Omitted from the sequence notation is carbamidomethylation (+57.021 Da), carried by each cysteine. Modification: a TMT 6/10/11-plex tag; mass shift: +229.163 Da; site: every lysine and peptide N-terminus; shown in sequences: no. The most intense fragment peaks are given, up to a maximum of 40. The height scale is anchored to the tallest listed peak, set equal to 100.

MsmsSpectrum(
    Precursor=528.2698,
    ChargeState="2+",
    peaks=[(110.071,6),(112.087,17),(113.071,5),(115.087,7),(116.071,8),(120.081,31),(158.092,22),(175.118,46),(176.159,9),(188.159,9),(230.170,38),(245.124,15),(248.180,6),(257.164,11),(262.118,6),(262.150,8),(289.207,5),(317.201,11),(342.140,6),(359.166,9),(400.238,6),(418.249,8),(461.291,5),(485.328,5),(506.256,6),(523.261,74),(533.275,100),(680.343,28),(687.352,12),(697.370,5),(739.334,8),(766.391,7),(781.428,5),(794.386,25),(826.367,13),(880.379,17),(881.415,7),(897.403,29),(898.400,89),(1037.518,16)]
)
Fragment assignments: b3 533.275, y4 523.261, y1 175.118, intact tag 230.170, imm(F) 120.081, b4 680.343, b5 794.386, y1-NH3 158.092, imm(R-NH3) 112.087, y2-NH3 245.124, b1 317.201, y3-NH3 359.166, y2 262.150, y6 739.334, b2 418.249, b6 881.415, a5 766.391, b2-H2O 400.238, int(FN) 262.118, a1 289.207
Leading candidate: STDFNSR (prob. 0.99)
Modified residues: only the fixed ones
Chemical formula: C41[13C]4H71N12[15N]O16
Monoisotopic mass: 1054.5246 Da
Matched intensity: 64%
Order not shown by the fragments: none

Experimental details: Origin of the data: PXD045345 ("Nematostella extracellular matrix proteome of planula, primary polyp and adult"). Species: Nematostella vectensis. The enzyme used for digestion was trypsin. Note that the instrument was Q Exactive.